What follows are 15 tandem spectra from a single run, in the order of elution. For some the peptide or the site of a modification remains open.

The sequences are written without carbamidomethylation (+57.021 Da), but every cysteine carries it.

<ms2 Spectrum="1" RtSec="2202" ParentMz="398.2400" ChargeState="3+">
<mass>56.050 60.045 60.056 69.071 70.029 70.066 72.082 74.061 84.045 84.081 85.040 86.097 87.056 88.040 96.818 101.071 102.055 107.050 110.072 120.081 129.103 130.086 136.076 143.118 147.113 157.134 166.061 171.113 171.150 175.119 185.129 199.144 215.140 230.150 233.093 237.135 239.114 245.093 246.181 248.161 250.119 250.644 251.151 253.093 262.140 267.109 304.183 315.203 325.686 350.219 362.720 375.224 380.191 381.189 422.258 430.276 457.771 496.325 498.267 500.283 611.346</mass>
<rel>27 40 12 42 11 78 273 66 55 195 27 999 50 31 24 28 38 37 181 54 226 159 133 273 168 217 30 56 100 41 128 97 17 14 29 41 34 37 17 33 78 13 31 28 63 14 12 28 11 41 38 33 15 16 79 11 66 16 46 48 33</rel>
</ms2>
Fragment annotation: none
Call: none found

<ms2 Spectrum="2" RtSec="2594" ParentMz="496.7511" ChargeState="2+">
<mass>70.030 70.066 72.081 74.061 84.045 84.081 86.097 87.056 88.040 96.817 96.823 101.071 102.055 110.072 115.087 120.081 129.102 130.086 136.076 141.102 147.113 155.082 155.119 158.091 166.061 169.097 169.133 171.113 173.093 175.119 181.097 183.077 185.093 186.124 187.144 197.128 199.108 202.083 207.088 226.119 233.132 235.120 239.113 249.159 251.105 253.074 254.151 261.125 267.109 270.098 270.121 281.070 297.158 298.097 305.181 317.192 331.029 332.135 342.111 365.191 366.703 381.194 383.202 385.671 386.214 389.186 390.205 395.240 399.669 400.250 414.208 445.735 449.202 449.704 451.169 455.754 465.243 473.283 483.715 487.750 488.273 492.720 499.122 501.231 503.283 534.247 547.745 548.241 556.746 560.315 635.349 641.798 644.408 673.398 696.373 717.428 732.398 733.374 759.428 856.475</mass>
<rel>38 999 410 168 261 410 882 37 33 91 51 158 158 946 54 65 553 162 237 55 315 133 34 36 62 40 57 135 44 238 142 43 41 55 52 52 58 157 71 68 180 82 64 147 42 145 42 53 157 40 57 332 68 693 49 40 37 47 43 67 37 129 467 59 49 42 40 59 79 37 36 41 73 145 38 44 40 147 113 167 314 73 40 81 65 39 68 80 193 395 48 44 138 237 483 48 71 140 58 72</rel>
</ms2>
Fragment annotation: none
Call: unidentified

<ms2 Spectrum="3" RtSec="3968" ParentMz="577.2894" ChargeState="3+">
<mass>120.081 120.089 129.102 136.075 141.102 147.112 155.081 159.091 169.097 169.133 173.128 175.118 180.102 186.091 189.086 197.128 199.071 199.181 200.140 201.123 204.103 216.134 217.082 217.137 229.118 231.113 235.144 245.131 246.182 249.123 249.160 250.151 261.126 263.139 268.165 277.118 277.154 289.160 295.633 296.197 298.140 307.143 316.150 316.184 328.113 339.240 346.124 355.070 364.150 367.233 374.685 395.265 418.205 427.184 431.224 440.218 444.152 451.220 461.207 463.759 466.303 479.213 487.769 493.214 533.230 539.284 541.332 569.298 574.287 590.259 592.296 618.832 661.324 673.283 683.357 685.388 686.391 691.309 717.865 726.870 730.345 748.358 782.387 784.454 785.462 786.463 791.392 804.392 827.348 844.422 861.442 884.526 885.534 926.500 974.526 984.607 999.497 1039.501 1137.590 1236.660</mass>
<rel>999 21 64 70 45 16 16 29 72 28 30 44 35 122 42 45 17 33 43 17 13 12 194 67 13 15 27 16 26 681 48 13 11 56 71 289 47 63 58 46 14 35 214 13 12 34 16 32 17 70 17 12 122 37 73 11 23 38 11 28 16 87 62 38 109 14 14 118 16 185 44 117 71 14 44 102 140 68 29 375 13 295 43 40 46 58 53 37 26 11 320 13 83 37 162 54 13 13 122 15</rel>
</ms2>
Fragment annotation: none
Call: unassigned
Some peaks fit a peptide that may have been co-isolated: FESEVYILSKDEGGR/3 at m/z 576.95, with y(1) 175.118, b(2) 277.118, y(3) 289.160, b(3) 364.150, y(4) 418.205, y(5) 533.230, y(6) 661.324, y(7) 748.358, y(8) 861.442, y(9) 974.526, y(10) 1137.590, y(11) 1236.660

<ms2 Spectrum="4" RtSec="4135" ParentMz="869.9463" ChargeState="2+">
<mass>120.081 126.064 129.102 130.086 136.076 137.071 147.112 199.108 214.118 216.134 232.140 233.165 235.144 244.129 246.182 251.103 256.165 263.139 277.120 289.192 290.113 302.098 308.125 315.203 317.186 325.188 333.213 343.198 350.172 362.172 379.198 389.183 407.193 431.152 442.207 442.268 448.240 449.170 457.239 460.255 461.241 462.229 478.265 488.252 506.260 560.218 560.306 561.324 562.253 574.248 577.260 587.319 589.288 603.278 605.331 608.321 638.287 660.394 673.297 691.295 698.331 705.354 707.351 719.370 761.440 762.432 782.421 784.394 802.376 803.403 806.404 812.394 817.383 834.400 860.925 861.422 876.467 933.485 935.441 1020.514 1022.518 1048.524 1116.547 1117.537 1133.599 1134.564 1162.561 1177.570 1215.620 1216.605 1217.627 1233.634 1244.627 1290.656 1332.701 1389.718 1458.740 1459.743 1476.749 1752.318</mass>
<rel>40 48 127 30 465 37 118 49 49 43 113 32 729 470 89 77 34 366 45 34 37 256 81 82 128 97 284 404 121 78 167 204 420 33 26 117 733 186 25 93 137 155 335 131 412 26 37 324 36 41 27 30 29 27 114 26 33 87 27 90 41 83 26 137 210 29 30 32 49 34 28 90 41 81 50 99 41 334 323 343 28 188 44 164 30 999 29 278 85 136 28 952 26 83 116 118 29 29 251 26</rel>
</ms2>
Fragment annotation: none
Call: unidentified

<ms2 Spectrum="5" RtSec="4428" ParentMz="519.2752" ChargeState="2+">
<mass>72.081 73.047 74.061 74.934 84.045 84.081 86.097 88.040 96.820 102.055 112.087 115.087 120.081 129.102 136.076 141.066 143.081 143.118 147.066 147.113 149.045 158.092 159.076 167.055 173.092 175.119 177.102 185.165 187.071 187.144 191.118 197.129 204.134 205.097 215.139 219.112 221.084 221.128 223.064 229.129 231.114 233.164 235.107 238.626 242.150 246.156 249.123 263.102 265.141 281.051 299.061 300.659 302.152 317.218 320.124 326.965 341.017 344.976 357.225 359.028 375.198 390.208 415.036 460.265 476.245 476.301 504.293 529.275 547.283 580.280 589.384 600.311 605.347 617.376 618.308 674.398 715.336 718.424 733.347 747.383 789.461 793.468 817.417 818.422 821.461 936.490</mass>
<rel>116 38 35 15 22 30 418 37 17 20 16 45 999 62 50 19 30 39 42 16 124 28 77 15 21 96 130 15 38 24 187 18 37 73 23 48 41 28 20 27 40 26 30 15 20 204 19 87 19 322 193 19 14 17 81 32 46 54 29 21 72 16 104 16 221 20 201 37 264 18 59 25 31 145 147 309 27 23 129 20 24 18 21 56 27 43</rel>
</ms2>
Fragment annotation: none
Call: no confident match
Some peaks fit a peptide that may have been co-isolated: RVTFLGFDAATEAR/3 at m/z 518.61, with y(1) 175.119, y(2) 246.156, b(3) 357.225, y(3) 375.198, y(4) 476.245, b(4) 504.293, y(5) 547.283, b(5) 617.376, b(6) 674.398, y(7) 733.347, b(8) 936.490

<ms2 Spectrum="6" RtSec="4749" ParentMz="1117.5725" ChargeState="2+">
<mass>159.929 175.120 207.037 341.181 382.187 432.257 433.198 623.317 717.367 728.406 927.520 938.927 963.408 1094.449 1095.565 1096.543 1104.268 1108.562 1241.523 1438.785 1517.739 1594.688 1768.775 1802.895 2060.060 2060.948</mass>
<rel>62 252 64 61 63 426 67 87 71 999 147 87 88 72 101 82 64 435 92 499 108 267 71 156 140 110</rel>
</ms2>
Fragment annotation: none
Call: no confident match

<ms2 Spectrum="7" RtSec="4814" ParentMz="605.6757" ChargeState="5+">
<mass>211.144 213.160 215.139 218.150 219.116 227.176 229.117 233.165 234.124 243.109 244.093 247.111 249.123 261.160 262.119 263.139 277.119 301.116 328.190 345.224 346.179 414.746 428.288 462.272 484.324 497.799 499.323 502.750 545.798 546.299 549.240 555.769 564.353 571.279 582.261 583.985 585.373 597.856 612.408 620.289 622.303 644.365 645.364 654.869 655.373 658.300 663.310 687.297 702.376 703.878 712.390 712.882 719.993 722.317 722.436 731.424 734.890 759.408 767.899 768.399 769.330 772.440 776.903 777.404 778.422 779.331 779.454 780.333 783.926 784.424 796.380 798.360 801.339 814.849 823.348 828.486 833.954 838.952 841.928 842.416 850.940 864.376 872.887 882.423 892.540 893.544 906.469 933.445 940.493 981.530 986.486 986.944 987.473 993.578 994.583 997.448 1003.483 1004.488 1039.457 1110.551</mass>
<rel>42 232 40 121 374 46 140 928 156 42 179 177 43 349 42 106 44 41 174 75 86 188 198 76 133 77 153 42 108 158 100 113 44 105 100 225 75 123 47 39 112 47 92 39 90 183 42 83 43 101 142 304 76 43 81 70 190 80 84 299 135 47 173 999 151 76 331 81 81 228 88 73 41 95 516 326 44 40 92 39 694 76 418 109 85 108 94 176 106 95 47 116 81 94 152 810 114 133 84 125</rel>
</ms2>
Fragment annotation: none
Call: none found

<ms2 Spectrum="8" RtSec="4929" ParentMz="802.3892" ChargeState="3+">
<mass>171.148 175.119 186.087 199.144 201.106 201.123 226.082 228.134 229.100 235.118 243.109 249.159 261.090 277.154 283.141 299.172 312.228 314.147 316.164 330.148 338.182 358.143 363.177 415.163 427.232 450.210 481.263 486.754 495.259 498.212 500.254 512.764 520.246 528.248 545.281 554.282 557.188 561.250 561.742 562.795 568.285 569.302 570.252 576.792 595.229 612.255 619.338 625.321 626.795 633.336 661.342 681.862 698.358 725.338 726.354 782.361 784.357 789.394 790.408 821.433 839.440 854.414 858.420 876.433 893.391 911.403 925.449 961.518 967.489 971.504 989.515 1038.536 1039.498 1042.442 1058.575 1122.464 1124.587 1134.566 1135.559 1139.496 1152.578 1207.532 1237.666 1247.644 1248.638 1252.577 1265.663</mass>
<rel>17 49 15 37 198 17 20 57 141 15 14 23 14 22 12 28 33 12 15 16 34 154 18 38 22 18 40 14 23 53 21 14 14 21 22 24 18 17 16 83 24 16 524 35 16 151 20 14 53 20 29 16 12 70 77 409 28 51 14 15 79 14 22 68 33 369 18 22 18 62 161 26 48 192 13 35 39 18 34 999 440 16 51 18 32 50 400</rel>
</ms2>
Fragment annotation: none
Call: unidentified

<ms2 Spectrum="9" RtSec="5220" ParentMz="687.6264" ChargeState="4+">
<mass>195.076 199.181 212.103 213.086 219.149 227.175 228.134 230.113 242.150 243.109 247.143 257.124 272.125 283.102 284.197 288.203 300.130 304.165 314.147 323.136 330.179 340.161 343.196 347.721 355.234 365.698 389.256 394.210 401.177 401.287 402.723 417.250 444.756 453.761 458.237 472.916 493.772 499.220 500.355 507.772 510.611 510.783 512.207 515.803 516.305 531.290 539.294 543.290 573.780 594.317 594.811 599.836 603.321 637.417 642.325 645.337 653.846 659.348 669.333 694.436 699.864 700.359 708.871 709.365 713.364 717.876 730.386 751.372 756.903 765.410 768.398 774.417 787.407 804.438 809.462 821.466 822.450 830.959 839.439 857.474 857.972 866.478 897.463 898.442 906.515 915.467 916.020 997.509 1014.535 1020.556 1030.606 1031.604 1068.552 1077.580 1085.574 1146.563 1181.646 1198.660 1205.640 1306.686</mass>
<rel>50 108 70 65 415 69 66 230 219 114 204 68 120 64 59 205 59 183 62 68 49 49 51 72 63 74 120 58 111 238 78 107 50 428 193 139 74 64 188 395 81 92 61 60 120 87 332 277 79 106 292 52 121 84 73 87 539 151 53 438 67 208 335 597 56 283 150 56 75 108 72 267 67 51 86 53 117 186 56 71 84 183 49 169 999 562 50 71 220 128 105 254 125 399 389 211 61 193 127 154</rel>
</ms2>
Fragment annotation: none
Call: unidentified

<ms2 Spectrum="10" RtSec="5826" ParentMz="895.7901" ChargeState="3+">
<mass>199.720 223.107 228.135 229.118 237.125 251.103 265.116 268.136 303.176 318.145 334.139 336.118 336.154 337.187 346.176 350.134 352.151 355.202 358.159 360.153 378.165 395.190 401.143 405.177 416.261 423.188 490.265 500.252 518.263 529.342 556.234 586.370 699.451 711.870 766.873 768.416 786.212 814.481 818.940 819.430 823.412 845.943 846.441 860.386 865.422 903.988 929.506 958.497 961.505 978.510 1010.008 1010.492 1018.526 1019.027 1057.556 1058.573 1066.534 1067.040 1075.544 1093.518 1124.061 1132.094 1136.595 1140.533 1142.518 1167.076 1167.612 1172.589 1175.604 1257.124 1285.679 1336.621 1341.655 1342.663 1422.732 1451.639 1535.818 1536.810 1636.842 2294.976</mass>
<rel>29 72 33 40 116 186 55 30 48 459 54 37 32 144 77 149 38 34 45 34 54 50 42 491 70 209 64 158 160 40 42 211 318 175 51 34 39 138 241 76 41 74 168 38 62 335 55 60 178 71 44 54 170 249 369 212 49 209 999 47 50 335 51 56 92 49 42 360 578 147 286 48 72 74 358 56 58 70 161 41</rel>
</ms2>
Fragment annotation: none
Call: unknown

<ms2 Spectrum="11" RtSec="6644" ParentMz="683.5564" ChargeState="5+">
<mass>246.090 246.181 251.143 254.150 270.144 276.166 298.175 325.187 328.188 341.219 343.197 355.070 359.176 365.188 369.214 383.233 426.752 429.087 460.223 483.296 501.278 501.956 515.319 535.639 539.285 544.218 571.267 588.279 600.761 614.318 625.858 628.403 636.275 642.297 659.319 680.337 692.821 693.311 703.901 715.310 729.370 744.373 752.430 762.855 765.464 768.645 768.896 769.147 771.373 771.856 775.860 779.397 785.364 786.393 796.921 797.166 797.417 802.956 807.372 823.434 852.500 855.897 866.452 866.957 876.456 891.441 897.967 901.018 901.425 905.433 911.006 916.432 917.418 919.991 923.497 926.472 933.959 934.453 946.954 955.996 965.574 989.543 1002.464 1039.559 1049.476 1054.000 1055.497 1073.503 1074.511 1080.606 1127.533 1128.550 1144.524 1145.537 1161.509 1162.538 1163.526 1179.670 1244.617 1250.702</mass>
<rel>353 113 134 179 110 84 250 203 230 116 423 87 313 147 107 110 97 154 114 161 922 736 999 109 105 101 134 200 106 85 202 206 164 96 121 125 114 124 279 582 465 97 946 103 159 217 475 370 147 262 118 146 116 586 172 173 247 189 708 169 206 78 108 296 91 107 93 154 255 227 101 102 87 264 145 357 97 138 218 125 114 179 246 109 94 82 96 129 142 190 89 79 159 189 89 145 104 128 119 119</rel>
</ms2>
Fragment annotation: none
Call: no reliable match
Some peaks fit a peptide that may have been co-isolated: NMITGAAQMDGAILVVAATDGPMPQTR/4 at m/z 683.09, with b(2) 246.090, y(2) 276.166, b(3) 359.176, b(4) 460.223, y(4) 501.278, b(6) 588.279, b(7) 659.319, y(6) 729.370, y(7) 786.393, y(8) 901.425, y(9) 1002.464, y(10) 1073.503, b(12) 1161.509

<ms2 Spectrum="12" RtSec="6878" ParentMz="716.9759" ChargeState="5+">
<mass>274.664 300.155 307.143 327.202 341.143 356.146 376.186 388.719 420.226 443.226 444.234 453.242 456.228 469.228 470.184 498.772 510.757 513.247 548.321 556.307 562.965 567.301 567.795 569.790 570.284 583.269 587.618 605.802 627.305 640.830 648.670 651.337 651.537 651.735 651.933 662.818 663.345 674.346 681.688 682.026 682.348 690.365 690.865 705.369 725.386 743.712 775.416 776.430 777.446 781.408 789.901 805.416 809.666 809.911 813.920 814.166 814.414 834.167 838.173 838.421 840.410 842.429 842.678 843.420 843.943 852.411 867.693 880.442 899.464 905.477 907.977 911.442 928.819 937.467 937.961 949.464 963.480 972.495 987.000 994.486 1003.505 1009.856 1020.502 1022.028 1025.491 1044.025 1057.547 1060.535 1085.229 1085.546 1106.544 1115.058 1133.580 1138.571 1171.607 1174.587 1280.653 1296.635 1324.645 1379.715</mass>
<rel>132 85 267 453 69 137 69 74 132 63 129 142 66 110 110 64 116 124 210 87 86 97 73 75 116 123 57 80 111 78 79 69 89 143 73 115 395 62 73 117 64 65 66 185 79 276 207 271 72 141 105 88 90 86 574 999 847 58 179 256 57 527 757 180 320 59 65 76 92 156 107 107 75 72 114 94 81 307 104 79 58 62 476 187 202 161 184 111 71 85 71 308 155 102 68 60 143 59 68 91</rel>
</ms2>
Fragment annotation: none
Call: unknown

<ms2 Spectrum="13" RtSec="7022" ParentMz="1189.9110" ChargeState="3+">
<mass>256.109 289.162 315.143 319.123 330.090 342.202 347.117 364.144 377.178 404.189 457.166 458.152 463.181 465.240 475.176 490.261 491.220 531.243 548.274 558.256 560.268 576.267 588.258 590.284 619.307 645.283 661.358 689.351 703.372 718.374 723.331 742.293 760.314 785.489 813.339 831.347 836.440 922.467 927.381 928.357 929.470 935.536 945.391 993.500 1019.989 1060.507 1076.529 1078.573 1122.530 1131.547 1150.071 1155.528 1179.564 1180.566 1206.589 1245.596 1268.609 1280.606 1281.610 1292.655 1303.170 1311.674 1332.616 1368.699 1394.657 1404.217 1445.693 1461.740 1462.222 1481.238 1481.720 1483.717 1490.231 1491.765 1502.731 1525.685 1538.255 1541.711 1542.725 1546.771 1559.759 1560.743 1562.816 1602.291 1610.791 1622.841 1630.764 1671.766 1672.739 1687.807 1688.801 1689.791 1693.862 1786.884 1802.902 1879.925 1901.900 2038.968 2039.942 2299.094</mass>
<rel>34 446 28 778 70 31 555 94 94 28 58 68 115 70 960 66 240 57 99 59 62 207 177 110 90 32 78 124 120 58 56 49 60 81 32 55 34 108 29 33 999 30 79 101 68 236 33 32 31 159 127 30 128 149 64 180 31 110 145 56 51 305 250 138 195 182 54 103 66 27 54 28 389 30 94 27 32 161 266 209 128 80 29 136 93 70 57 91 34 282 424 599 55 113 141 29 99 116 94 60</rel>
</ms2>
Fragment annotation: none
Call: unknown
Some peaks fit a peptide that may have been co-isolated: FAEDLIFFNTGEAGFVELSDR/2 at m/z 1189.07, with y(3) 377.178, b(4) 463.181, y(4) 490.261, b(5) 576.267, y(5) 619.307, b(6) 689.351, y(6) 718.374, y(8) 922.467, y(9) 993.500, y(11) 1179.564, y(12) 1280.606, y(13) 1394.657, y(15) 1688.801

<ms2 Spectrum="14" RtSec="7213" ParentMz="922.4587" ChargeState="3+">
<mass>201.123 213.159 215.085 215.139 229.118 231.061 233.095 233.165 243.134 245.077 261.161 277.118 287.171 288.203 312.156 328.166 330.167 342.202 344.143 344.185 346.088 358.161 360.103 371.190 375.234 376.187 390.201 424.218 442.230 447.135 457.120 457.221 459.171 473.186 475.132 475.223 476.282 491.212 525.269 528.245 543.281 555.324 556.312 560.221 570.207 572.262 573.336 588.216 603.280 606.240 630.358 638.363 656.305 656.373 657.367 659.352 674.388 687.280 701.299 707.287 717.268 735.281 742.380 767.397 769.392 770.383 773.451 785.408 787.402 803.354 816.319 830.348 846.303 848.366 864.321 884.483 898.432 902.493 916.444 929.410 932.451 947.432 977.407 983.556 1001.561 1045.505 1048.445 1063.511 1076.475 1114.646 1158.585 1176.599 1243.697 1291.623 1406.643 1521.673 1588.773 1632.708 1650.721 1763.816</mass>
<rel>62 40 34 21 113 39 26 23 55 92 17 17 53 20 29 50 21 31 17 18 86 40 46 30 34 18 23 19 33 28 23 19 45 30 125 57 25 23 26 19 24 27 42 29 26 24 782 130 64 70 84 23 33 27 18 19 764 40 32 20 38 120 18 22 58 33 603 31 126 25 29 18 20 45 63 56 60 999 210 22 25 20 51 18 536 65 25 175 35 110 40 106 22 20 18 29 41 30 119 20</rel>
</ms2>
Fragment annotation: none
Call: no peptide assigned

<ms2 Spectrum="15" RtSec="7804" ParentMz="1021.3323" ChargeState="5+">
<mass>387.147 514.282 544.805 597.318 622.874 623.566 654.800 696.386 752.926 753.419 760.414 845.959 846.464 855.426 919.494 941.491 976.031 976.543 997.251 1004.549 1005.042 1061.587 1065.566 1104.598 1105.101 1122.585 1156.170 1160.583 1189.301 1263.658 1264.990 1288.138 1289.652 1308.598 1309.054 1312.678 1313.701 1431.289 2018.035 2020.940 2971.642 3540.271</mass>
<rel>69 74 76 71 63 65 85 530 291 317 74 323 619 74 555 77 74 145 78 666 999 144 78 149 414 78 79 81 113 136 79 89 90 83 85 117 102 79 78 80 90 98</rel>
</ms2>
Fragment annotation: none
Call: unknown

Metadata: The material is from Escherichia coli. Experimental condition: strain: K-12; material: cell pellet; medium: M9 minimal medium with glucose. Peptides were generated by digestion with trypsin. Peptides were fragmented with HCD and the spectra were recorded on Q Exactive Plus.